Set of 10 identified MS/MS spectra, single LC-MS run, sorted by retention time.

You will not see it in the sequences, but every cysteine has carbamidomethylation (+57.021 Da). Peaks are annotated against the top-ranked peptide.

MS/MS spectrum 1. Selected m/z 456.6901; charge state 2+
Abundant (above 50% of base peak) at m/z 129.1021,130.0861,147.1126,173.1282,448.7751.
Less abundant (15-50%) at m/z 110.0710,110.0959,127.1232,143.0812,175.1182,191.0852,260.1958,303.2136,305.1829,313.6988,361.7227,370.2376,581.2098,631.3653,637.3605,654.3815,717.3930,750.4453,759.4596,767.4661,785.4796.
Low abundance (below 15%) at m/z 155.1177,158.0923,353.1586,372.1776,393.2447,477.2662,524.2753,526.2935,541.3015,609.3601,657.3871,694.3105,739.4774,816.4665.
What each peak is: 147.1126 = y1 | 129.1021 = y1-H2O | 130.0861 = y1-NH3 | 581.2098 = y4 | 191.0852 = a2 | 694.3105 = y5
Assignment: SMICCNK (probable)
Theoretical neutral mass: 911.3663 Da | Matched intensity: 25% | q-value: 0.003

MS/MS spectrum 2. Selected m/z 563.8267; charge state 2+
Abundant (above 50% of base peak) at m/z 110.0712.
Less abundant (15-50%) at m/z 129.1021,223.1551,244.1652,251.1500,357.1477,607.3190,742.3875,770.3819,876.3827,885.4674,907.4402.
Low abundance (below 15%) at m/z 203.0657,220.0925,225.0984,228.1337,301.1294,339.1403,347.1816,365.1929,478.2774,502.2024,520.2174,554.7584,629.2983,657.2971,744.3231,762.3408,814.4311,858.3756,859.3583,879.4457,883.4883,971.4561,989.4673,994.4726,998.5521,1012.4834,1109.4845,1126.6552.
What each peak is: 885.4674 = y9 | 129.1021 = y1-H2O | 244.1652 = y2 | 998.5521 = y10 | 883.4883 = b9 | 814.4311 = y8
Assignment: KLAAAEGLEPK (probable)
Theoretical neutral mass: 1125.6394 Da | Matched intensity: 15% | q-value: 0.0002

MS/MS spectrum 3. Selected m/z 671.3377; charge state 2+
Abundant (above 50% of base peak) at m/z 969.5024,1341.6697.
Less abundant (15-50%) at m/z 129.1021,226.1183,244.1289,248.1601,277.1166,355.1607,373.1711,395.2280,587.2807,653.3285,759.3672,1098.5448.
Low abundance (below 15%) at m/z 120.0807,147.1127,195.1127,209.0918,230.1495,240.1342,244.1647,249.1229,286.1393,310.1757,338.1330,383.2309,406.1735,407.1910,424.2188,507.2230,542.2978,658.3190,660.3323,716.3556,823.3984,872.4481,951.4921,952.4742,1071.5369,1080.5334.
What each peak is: 969.5024 = y8 | 1341.6697 = p | 373.1711 = b3 | 129.1021 = y1-H2O | 226.1183 = b2-H2O | 244.1289 = b2 | 759.3672 = y6 | 355.1607 = b3-H2O | 1098.5448 = y9 | 587.2807 = y4 | 658.3190 = y5 | 147.1127 = y1 | 424.2188 = y3 | 872.4481 = y7 | 951.4921 = y8-H2O | 310.1757 = y2 | 1080.5334 = y9-H2O | 952.4742 = y8-NH3 | 660.3323 = int. PLTAYN | 383.2309 = int. PLTA | 407.1910 = y3-NH3
Assignment: DKEPLTAYNYK (confident)
Theoretical neutral mass: 1340.6612 Da | Matched intensity: 69% | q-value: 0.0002

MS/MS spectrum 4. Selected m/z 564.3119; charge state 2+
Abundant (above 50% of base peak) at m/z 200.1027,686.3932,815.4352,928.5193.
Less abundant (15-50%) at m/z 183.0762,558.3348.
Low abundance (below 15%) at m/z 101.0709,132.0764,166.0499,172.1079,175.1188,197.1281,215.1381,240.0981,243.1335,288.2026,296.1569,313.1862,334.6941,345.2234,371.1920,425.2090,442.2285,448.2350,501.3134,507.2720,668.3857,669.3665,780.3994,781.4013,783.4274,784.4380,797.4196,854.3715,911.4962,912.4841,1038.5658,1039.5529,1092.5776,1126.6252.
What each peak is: 928.5193 = y9 | 815.4352 = y8 | 200.1027 = b2 | 686.3932 = y7 | 558.3348 = y6 | 183.0762 = b2-NH3 | 313.1862 = b3 | 345.2234 = y3 | 669.3665 = y7-NH3 | 175.1188 = y1 | 797.4196 = y8-H2O | 1038.5658 = y10-H2O | 501.3134 = y5 | 1039.5529 = y10-NH3 | 243.1335 = int. LE | 911.4962 = y9-NH3 | 215.1381 = int. LE-CO | 371.1920 = int. QLE | 296.1569 = b3-NH3 | 442.2285 = b4 | 101.0709 = Imm-Q | 288.2026 = y2 | 172.1079 = a2
Assignment: AQLEQGGVGIR (confident)
Theoretical neutral mass: 1126.6095 Da | Matched intensity: 89% | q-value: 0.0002

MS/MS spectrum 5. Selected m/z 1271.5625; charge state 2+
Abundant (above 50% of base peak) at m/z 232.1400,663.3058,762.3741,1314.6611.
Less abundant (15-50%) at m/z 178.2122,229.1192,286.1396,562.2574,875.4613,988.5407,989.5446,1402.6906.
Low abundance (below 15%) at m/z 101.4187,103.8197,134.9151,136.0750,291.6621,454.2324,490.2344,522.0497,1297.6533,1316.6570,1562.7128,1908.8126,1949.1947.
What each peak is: 1314.6611 = y14 | 663.3058 = y7 | 232.1400 = y2 | 762.3741 = y8 | 562.2574 = y6 | 229.1192 = b2 | 989.5446 = y10 M+1 | 988.5407 = y10 | 286.1396 = b3 | 875.4613 = y9 | 136.0750 = Imm-Y
Assignment: VEGYSVGCECSPGGDLLVTGSADGR (probable)
Theoretical neutral mass: 2541.1112 Da | Matched intensity: 74% | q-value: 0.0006

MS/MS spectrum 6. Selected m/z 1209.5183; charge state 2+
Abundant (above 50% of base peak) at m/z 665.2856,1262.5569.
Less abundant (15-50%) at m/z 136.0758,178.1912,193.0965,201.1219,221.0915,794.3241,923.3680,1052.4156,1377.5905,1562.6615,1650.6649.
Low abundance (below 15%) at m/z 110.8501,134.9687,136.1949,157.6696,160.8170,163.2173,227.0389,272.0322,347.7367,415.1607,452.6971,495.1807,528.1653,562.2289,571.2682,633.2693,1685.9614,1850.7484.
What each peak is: 1262.5569 = y10 | 665.2856 = y5 | 923.3680 = y7 | 193.0965 = a2 | 221.0915 = b2 | 794.3241 = y6 | 1052.4156 = y8 | 201.1219 = int. VT | 1562.6615 = y13 | 136.0758 = Imm-Y | 495.1807 = y3 | 1850.7484 = y16
Assignment: GYVTFNSSGENPLEEEGLCCR (probable)
Theoretical neutral mass: 2417.0264 Da | Matched intensity: 64% | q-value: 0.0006

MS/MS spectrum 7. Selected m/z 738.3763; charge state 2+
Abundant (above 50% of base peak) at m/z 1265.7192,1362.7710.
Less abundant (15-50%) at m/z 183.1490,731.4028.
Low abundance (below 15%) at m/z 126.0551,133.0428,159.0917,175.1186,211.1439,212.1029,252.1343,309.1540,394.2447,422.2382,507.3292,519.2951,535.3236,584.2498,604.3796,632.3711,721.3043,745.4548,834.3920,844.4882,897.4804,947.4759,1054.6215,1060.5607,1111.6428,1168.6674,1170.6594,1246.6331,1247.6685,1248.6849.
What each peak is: 834.3920 = y6 | 721.3043 = y5 | 947.4759 = y7 | 175.1186 = y1 | 212.1029 = b2-H2O | 159.0917 = Imm-W | 1060.5607 = y8 | 584.2498 = y4 | 1246.6331 = y9
Assignment: QTWLLLHMYDR (probable)
Theoretical neutral mass: 1474.7391 Da | Matched intensity: 8% | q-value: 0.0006

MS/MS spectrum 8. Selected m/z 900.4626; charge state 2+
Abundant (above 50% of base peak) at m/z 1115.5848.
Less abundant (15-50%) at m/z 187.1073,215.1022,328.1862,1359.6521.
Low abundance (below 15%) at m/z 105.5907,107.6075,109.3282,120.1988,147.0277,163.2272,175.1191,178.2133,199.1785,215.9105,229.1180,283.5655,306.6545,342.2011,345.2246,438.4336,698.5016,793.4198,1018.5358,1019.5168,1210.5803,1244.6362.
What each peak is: 1115.5848 = y10 | 215.1022 = b2 | 328.1862 = b3 | 187.1073 = a2 | 1359.6521 = y12 | 1018.5358 = y9 | 793.4198 = y7 | 345.2246 = y3 | 1244.6362 = y11 | 175.1191 = y1 | 342.2011 = int. LLD | 229.1180 = int. LD
Assignment: DVLLDEPPQGLYDAVR (confident)
Theoretical neutral mass: 1798.9101 Da | Matched intensity: 82% | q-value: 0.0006

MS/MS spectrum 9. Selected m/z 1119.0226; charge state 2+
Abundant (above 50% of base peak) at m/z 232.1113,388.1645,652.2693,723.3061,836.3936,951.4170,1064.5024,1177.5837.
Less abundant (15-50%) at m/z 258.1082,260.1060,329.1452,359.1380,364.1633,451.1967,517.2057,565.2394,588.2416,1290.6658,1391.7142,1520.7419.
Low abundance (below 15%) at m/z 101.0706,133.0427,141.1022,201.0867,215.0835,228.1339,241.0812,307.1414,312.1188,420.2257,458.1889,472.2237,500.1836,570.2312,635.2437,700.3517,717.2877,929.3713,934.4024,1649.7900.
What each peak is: 951.4170 = y9 | 232.1113 = a2 | 652.2693 = y6 | 723.3061 = y7 | 1064.5024 = y10 | 1177.5837 = y11 | 388.1645 = b3 | 836.3936 = y8 | 260.1060 = b2 | 451.1967 = y4 | 565.2394 = y5 | 1391.7142 = y13 | 517.2057 = b4 | 258.1082 = int. QE | 329.1452 = int. QEA | 1290.6658 = y12 | 364.1633 = y3 | 588.2416 = b5 | 1520.7419 = y14 | 717.2877 = b6 | 307.1414 = y2 | 133.0427 = a1 | 458.1889 = int. QEAE | 201.0867 = int. EA | 635.2437 = y6-NH3 | 101.0706 = Imm-Q | 570.2312 = b5-H2O | 934.4024 = y9-NH3 | 228.1339 = int. VQ | 929.3713 = b8-H2O | 1649.7900 = y15 | 500.1836 = b4-NH3
Assignment: CVQEAEETLLIDIASNSGCK (confident)
Theoretical neutral mass: 2236.0351 Da | Matched intensity: 93% | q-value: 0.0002

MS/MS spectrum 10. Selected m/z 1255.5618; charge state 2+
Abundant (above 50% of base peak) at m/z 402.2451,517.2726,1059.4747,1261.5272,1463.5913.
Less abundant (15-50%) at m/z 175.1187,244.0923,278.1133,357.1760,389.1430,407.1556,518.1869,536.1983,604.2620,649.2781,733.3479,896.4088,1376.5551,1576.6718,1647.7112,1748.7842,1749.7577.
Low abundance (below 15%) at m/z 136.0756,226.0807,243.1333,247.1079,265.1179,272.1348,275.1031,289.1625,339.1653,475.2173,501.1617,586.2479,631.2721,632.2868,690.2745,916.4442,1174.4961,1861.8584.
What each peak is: 1463.5913 = y12 | 1059.4747 = y8 | 1261.5272 = y10 | 517.2726 = y4 | 402.2451 = y3 | 1647.7112 = y14 | 518.1869 = b4-H2O | 244.0923 = int. NE | 389.1430 = b3-H2O | 407.1556 = b3 | 536.1983 = b4 | 357.1760 = int. NEL | 1576.6718 = y13 | 1376.5551 = y11 | 896.4088 = y7 | 649.2781 = b5 | 175.1187 = y1 | 733.3479 = y6 | 278.1133 = int. YN | 1174.4961 = y9 | 1861.8584 = y16 | 226.0807 = int. NE-H2O | 275.1031 = b2-H2O | 916.4442 = b8-H2O | 289.1625 = y2 | 272.1348 = y2-NH3 | 136.0756 = Imm-Y | 265.1179 = a2 | 243.1333 = int. EL | 339.1653 = int. NEL-H2O | 631.2721 = y10^2
Assignment: EYNELLTAISDSDYYTDDINR (confident)
Theoretical neutral mass: 2509.1133 Da | Matched intensity: 88% | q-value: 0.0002

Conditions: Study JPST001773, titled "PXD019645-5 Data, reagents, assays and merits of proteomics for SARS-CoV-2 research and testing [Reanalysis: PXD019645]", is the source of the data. Cell lysate digested and fractionated offline (about 48 fractions); fractions analysed by LC-MS/MS on an Orbitrap Fusion Lumos, processed with MaxQuant. The peptides result from digestion with trypsin. The measurements were made on Orbitrap Fusion Lumos.